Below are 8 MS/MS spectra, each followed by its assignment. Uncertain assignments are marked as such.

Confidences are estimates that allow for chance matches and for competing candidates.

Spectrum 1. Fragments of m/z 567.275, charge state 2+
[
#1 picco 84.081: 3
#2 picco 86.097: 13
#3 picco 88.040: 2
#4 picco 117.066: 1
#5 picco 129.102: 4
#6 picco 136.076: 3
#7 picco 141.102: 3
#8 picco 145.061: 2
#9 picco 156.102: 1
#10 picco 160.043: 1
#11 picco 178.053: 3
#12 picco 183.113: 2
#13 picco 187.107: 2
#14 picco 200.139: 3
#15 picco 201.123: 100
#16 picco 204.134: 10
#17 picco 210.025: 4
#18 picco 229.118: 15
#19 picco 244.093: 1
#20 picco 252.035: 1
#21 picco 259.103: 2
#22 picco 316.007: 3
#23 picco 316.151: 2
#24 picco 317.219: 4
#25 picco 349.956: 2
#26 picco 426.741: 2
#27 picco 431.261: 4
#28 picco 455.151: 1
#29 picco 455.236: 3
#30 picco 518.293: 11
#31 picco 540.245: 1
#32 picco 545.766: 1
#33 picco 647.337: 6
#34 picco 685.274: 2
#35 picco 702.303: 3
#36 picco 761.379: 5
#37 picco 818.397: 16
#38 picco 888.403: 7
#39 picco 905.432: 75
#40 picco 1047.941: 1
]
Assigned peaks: nothing assigned
Suggested sequence: none found

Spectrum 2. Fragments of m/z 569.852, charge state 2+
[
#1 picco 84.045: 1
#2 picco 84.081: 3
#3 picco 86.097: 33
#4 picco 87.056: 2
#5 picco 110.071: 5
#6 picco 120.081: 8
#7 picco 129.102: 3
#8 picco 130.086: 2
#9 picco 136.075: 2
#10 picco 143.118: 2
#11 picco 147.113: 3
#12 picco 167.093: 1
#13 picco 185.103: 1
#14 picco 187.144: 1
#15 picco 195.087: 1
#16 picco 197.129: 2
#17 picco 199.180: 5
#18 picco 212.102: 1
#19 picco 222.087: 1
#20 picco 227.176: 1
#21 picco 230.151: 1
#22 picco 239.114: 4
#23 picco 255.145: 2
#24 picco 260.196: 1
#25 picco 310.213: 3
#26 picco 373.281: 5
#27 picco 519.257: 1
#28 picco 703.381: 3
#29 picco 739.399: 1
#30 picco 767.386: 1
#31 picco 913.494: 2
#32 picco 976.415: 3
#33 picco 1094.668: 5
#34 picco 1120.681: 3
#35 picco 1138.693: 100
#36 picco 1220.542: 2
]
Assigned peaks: nothing assigned
Suggested sequence: unassigned

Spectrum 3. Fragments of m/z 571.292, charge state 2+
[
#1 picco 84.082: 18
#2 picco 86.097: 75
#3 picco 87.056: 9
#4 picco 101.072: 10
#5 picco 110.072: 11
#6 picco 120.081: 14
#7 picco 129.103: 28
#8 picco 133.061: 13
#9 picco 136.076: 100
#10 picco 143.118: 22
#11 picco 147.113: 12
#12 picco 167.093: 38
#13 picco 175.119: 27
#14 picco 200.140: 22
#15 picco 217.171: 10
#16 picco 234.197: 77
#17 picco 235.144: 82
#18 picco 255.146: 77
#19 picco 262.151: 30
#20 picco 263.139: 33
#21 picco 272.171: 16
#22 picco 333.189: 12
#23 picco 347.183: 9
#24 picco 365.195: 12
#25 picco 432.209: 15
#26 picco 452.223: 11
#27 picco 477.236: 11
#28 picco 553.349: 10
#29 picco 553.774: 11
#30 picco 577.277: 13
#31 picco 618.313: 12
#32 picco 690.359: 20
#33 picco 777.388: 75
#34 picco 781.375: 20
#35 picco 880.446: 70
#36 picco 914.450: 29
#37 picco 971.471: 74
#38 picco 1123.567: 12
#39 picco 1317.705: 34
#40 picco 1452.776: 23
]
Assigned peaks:
| m/z | ion |
|---|---|
| 175.119 | y1 |
| 262.151 | y2 |
| 577.277 | y4 |
| 690.359 | y5 |
| 777.388 | y6 |
| 971.471 | y7 |
| 365.195 | b3 |
| 452.223 | b4 |
| 880.446 | b7 |
| 477.236 | y7-H2O++ |
| 347.183 | b3-H2O |
| 143.118 | a2 |
| 86.097 | immonium L/I |
| 110.072 | immonium H |
Suggested sequence: GIH(cam)SLWESR, probability 70%

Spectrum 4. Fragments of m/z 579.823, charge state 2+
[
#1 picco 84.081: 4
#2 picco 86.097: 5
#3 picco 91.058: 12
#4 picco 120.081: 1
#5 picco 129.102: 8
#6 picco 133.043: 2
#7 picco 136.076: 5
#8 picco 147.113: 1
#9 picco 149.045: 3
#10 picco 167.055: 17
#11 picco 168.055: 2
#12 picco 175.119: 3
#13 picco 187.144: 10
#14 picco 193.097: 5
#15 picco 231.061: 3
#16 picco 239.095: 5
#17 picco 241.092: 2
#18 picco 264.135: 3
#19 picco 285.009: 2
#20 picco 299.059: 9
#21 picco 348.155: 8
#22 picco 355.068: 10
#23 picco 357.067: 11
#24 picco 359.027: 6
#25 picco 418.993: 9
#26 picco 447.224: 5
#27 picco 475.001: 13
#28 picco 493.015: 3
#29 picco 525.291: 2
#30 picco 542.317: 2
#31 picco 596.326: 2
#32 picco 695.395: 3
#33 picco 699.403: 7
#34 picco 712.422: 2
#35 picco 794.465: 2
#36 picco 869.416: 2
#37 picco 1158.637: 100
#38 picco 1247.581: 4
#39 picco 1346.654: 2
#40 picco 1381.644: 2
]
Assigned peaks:
| m/z | ion |
|---|---|
| 175.119 | y1 |
| 542.317 | y4 |
| 712.422 | y6 |
| 348.155 | b3 |
| 447.224 | b4 |
| 525.291 | y4-NH3 |
| 596.326 | y5-NH3 |
| 695.395 | y6-NH3 |
| 794.465 | y7-NH3 |
| 1158.637 | p |
| 136.076 | immonium Y |
Suggested sequence: (fo)-GYVVVAPNRR, probability 40%

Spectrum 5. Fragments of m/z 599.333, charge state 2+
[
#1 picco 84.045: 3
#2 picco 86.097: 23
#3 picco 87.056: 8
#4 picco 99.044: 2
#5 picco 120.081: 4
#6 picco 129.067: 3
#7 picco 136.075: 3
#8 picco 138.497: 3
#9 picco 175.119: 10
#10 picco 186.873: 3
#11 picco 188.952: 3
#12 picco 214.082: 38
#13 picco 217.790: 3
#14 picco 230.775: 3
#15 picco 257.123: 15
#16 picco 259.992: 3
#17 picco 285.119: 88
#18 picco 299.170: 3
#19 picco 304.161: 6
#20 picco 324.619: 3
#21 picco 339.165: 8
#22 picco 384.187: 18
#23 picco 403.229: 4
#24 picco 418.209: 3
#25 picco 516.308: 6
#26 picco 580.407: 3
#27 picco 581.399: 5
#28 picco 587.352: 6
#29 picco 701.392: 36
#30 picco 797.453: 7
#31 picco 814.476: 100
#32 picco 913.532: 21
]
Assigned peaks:
| m/z | ion |
|---|---|
| 175.119 | y1 |
| 304.161 | y2 |
| 403.229 | y3 |
| 516.308 | y4 |
| 587.352 | y5 |
| 701.392 | y6 |
| 814.476 | y7 |
| 214.082 | b2 |
| 285.119 | b3 |
| 384.187 | b4 |
| 797.453 | y7-NH3 |
| 257.123 | a3 |
| 299.170 | int LNA |
| 84.045 | immonium E-H2O |
| 86.097 | immonium L/I |
| 87.056 | immonium N |
Suggested sequence: (fo)-ANAVLNALVER, probability 90%
Formula: C51H88N16O17

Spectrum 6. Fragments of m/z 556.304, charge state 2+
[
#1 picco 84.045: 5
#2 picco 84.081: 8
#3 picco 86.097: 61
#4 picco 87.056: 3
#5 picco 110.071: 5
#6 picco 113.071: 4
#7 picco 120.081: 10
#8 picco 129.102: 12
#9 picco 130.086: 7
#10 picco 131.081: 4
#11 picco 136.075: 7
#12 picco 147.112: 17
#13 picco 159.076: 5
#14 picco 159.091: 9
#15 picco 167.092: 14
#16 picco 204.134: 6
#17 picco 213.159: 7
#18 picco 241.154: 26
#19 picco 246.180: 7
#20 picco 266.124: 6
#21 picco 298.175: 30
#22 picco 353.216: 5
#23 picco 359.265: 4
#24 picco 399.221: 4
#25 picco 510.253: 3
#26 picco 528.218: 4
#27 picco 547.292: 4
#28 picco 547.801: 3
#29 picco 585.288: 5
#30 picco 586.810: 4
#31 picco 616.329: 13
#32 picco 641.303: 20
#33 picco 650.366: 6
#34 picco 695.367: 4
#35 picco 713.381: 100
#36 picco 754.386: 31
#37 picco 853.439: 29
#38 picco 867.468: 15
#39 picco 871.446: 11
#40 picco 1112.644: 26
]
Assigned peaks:
| m/z | ion |
|---|---|
| 147.112 | y1 |
| 204.134 | y2 |
| 616.329 | y6 |
| 713.381 | y7 |
| 871.446 | y9 |
| 241.154 | b2 |
| 298.175 | b3 |
| 399.221 | b4 |
| 129.102 | y1-H2O |
| 130.086 | y1-NH3 |
| 695.367 | y7-H2O |
| 853.439 | y9-H2O |
| 213.159 | a2 |
| 547.292 | p-H2O++ |
| 131.081 | int GT-CO |
| 159.076 | int GT |
| 510.253 | int PPESV |
| 84.045 | immonium E-H2O |
| 84.081 | immonium K-NH3 |
| 86.097 | immonium L/I |
Suggested sequence: (fo)-LVGTPPESVGK, probability 85%
Formula: C49H82N12O17

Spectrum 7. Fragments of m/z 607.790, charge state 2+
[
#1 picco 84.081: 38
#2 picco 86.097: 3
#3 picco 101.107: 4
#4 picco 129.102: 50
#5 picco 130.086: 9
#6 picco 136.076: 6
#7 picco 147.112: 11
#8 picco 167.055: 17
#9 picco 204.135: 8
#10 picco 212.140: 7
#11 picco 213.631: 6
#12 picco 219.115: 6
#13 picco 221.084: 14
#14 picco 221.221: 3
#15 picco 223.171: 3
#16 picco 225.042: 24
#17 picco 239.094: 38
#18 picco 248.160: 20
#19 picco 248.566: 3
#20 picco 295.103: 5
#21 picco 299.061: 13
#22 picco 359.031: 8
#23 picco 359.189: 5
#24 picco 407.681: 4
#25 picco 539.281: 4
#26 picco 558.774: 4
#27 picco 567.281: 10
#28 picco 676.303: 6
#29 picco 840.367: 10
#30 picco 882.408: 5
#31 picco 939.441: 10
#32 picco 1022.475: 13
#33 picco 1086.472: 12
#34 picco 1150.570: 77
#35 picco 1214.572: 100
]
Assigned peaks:
| m/z | ion |
|---|---|
| 147.112 | y1 |
| 248.160 | y2 |
| 539.281 | y4 |
| 840.367 | y6 |
| 939.441 | y7 |
| 1086.472 | y8 |
| 676.303 | b5 |
| 129.102 | y1-H2O |
| 130.086 | y1-NH3 |
| 359.189 | y3-NH3 |
| 1022.475 | y8-CH4SO |
| 212.140 | b2-CH4SO |
| 101.107 | a1 |
| 1214.572 | p |
| 84.081 | immonium K-NH3 |
| 136.076 | immonium Y |
Suggested sequence: KM(ox)VD(cam)EYQTK, probability 40%; else KM(ox)VDE(cam)YQTK, probability 35%
Same sequence; the site is what is uncertain.

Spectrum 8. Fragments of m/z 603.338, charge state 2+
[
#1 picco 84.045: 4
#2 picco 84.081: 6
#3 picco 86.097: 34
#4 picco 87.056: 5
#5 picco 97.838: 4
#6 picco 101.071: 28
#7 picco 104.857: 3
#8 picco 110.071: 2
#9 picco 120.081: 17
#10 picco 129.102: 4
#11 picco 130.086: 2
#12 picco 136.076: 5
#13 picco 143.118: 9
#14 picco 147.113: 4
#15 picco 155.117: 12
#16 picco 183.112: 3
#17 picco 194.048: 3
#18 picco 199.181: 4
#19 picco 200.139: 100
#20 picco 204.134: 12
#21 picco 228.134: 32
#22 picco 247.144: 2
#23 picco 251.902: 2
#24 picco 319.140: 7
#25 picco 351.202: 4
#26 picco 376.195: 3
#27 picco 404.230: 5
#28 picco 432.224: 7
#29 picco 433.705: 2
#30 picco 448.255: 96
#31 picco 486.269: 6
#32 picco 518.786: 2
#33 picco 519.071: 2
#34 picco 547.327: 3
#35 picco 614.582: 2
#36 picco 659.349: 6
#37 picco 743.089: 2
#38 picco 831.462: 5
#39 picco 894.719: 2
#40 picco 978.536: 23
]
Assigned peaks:
| m/z | ion |
|---|---|
| 147.113 | y1 |
| 204.134 | y2 |
| 351.202 | y3 |
| 448.255 | y4 |
| 547.327 | y5 |
| 831.462 | y8 |
| 978.536 | y9 |
| 228.134 | b2 |
| 432.224 | b4 |
| 659.349 | b6 |
| 129.102 | y1-H2O |
| 130.086 | y1-NH3 |
| 101.071 | a1 |
| 200.139 | a2 |
| 404.230 | a4 |
| 247.144 | int VF |
| 319.140 | int FGN |
| 84.081 | immonium K-NH3 |
| 86.097 | immonium L/I |
| 87.056 | immonium N |
| 120.081 | immonium F |
Suggested sequence: (cam)-AVFGNLVPFGK, probability 75%

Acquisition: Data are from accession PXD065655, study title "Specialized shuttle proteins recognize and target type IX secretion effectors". Sampled organism(s): Flavobacterium johnsoniae. The digestion used trypsin. For these measurements the instrument was Q Exactive Plus. Fragment peaks have been charge-reduced to 1+ wherever their charge could be determined.